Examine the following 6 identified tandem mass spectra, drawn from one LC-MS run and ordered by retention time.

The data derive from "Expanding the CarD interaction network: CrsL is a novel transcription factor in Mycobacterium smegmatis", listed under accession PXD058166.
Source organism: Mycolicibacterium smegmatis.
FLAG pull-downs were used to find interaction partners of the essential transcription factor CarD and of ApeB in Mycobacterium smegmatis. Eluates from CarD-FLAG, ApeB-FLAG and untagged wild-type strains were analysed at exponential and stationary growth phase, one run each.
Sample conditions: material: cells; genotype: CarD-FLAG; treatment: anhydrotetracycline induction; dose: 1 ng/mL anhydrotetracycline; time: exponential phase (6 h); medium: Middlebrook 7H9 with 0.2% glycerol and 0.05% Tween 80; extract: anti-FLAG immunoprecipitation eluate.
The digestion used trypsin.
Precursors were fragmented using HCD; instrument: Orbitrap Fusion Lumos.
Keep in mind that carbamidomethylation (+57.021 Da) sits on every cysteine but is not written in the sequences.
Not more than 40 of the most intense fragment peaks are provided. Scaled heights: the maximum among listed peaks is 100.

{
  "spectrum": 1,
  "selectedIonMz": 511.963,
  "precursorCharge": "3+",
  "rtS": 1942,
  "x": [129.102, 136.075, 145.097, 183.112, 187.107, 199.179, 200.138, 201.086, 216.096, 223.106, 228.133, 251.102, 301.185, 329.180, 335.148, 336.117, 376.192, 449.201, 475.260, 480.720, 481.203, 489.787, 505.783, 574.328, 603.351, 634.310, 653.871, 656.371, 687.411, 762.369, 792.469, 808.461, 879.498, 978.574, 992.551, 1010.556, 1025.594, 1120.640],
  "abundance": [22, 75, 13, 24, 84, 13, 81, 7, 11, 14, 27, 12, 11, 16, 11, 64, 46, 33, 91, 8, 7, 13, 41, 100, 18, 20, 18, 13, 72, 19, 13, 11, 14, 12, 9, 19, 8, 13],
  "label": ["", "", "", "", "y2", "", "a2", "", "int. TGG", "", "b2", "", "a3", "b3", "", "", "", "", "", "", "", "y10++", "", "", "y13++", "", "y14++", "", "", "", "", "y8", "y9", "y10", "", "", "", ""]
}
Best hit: NLTGGIVALHAATKPA
Estimated confidence: 90%
Competing matches: none in contention
PTMs: none | Formula: C68H116N20O20 | Species: Mycolicibacterium smegmatis

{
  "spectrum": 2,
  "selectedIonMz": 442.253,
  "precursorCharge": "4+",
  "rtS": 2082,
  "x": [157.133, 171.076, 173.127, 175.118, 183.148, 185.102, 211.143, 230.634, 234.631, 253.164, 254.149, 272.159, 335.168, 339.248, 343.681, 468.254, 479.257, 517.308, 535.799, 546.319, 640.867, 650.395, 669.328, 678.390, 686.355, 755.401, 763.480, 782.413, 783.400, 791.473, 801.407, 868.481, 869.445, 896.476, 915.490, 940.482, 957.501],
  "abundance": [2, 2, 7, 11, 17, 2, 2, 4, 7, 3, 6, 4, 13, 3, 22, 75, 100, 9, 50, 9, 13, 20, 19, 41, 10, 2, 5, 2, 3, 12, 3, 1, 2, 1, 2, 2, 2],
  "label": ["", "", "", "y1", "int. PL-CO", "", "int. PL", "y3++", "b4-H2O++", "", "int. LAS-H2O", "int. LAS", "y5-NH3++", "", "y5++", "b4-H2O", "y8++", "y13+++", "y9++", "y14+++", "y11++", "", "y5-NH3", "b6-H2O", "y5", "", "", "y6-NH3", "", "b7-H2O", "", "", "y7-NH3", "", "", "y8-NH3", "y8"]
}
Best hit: ESLRPLLASLPERER
Estimated confidence: 99%
Competing matches: none in contention
PTMs: none | Formula: C76H132N24O24 | Species: Mycolicibacterium smegmatis

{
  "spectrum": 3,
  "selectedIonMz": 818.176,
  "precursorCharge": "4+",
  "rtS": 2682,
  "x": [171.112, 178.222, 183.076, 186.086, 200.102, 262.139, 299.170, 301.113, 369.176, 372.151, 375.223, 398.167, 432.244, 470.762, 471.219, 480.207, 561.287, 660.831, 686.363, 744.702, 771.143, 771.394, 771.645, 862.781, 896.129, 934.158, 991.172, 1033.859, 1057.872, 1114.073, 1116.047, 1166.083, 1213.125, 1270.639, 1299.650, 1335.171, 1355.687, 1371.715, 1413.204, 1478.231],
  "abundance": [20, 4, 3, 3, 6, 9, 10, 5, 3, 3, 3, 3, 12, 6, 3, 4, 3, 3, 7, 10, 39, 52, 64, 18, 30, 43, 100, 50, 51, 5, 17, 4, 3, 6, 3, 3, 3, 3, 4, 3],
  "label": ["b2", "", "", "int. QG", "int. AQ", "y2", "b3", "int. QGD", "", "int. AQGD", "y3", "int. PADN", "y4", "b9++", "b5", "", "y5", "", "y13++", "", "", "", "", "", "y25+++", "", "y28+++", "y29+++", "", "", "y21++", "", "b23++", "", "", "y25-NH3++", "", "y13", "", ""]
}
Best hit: VAQGDLTVRVPADNAEYVGVRDVVGQEGLDK
Estimated confidence: 90%
Competing matches: none in contention
PTMs: none | Formula: C140H229N41O49 | Species: Mycolicibacterium smegmatis

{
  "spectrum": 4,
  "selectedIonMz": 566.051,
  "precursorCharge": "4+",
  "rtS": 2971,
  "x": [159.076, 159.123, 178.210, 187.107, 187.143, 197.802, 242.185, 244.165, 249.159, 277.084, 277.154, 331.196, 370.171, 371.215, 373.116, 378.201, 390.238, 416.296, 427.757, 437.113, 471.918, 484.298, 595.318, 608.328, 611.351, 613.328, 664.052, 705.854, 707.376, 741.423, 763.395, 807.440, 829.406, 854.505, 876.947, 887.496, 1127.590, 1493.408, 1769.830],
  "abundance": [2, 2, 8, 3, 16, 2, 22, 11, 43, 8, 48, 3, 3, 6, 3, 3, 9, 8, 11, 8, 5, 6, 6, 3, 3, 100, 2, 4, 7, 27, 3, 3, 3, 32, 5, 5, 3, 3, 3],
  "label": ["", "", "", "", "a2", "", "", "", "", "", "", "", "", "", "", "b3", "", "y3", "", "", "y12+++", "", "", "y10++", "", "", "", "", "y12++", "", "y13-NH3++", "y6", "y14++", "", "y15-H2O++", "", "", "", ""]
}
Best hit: TIYILDEPTTGLHFEDIRK
Estimated confidence: 90%
Competing matches: none in contention
PTMs: none | Formula: C103H161N25O32 | Species: Mycolicibacterium smegmatis

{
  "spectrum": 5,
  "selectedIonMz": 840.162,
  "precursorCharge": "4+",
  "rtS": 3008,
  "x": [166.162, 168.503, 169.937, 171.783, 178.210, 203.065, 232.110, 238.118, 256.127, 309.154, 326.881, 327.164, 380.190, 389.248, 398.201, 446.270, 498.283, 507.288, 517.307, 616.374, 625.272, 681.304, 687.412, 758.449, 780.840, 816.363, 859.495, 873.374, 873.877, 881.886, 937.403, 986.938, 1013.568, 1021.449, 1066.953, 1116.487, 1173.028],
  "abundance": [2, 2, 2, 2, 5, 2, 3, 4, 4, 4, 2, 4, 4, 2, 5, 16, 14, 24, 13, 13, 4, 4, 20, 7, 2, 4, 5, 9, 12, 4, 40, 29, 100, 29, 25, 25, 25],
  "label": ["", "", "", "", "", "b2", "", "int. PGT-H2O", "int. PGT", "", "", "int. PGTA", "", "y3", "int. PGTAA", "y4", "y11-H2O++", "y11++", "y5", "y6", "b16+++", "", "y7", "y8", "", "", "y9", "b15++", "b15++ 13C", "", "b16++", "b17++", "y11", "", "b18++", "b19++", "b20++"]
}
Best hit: SDSLWQAHDARYEADQVCVIPGTAAVAGITR
Estimated confidence: 90%
Competing matches: none in contention
PTMs: only the fixed ones | Formula: C144H225N43O48S | Species: Mycolicibacterium smegmatis

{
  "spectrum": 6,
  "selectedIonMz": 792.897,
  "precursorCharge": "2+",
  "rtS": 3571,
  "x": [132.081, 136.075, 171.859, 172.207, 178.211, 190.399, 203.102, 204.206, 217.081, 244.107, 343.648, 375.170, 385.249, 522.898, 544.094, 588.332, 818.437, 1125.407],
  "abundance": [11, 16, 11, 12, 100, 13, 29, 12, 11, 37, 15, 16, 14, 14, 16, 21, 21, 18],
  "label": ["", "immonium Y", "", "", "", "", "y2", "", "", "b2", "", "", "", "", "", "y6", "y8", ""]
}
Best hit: GWFYNVMVTGVKPS
Estimated confidence: 90%
Competing matches: none in contention
PTMs: none | Formula: C75H109N17O19S | Species: Mycolicibacterium smegmatis